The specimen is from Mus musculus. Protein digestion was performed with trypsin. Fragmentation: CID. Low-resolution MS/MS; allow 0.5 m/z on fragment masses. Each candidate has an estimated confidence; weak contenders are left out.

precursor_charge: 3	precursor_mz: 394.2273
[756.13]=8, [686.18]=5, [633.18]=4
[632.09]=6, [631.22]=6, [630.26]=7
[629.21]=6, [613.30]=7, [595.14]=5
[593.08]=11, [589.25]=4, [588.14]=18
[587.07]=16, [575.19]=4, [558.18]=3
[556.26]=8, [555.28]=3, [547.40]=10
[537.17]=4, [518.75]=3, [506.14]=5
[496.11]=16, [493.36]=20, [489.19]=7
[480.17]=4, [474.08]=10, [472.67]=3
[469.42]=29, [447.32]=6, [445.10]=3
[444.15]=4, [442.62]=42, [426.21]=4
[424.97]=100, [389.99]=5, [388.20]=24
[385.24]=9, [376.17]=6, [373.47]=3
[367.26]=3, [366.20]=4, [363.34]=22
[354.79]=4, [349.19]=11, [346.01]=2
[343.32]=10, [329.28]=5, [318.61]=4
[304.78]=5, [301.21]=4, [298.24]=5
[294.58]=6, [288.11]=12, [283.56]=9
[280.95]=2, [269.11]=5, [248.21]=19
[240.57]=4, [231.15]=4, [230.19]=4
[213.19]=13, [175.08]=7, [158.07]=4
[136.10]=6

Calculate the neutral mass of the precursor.
From (m/z − 1.00728) × 3 we get 1179.660 Da.

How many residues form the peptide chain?
7 amino acid residues.

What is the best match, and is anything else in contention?
(tmt)-IYSYHLR (confidence 99%)

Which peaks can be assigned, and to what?
| m/z | ion |
|---|---|
| 424.97 | y3 |
| 388.20 | precursor-18^3+ |
| 588.14 | y4 |
| 213.19 | y3^2+ |
| 288.11 | y2 |
| 593.08 | b3 |
| 343.32 | b1 |
| 756.13 | b4 |
| 175.08 | y1 |
| 506.14 | b2 |
| 589.25 | y4 M+1 |
| 575.19 | b3-18 |